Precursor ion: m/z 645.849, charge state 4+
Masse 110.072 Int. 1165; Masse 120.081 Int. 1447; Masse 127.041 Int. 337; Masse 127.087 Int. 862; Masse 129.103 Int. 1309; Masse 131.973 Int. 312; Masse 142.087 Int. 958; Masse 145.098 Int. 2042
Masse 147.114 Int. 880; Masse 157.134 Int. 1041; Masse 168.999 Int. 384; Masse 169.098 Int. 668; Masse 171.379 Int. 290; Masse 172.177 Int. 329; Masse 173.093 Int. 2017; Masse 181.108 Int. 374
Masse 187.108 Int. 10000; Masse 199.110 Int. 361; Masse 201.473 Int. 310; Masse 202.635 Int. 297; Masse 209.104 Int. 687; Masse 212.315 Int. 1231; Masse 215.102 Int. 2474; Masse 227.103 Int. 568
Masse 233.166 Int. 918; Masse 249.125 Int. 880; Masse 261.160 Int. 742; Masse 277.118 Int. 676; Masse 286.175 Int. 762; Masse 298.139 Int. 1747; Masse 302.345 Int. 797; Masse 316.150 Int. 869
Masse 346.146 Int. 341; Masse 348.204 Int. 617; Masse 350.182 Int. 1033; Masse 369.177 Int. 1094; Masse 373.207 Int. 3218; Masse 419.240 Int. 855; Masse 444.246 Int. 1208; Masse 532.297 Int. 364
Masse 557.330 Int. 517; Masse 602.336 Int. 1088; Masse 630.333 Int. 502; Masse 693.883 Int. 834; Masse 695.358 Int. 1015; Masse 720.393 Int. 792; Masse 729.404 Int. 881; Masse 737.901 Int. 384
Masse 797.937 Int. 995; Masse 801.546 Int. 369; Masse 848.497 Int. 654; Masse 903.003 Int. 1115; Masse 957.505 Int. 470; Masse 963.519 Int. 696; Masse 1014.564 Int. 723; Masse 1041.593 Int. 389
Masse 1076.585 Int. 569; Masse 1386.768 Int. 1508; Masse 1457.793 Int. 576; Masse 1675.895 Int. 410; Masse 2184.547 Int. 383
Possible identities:
1. DVTAIFEPLHAPNVIDKYIAPEK 0.99
Modifications: none | Formula: C120H186N28O35 | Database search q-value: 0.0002 | Neutral mass: 2579.367 Da | Order not fixed by the main ion series: D1-V2, A4-E7, P8-L9, P12-V14, P21-E22
Peak assignments: y1 (147.114), y3 (373.207), y3^2 (187.108), y4 (444.246), y5 (557.330), y6 (720.393), y7 (848.497), y8 (963.519), y9 (1076.585), y12 (1386.768), y12^2 (693.883), y13 (1457.793), y13^2 (729.404), y14^2 (797.937), y14^3 (532.297), y16^2 (903.003), y16^3 (602.336), b2 (215.102), b3 (316.150), y1-H2O (129.103), b3-H2O (298.139), b4-H2O (369.177), int TA-CO (145.098), int AP (169.098), int TA (173.093), int HA-CO (181.108), int HA (209.104), int EP (227.103), int IF-CO (233.166), int FE-CO (249.125), int IF (261.160), int FE (277.118), int TAI (286.175), int PLH (348.204), int PLHA (419.240), int PLHAPN (630.333), imm H (110.072), imm F (120.081)

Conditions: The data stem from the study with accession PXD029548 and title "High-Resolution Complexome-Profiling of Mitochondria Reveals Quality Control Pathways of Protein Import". Biological source: Saccharomyces cerevisiae. Conditions of this sample: material: isolated mitochondria; extract: digitonin-solubilised protein complexes, blue native gel slice; fraction: gel slice 113. The protein sample was treated with trypsin for digestion. The spectra were recorded on Orbitrap Exploris 480.